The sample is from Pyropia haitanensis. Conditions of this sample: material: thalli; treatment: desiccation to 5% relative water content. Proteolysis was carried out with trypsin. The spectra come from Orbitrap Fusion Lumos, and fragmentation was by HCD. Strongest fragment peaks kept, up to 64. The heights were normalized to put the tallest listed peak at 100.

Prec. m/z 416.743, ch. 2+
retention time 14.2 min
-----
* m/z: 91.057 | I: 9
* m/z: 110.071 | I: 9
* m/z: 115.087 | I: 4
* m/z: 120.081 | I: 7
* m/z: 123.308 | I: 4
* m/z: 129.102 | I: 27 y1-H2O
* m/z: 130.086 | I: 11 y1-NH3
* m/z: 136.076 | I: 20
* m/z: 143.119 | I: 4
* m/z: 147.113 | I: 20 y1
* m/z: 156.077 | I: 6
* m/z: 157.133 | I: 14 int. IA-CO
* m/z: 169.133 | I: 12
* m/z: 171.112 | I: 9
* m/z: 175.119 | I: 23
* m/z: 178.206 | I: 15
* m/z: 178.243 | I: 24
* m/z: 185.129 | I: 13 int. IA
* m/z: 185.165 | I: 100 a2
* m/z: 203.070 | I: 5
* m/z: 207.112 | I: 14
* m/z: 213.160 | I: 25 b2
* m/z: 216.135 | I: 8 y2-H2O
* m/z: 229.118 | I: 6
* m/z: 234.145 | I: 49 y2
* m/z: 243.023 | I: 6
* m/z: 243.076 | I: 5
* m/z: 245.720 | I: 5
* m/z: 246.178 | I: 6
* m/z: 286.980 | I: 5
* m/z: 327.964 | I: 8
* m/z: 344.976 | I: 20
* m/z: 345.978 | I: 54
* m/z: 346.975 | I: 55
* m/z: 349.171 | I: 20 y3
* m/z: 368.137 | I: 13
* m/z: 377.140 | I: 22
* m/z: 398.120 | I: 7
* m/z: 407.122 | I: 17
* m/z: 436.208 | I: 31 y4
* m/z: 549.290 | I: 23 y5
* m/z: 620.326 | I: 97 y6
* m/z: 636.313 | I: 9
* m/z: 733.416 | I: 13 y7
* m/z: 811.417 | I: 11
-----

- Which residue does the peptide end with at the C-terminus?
  The residue is lysine (K).

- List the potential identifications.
  VIALSDSK
Est. probability: 99%

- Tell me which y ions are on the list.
  y1, y2, y3, y4, y5, y6 and y7.

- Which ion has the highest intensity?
  Ion a2 is the peak at m/z 185.165: the first 2 residues (VI), charge 1+, minus CO.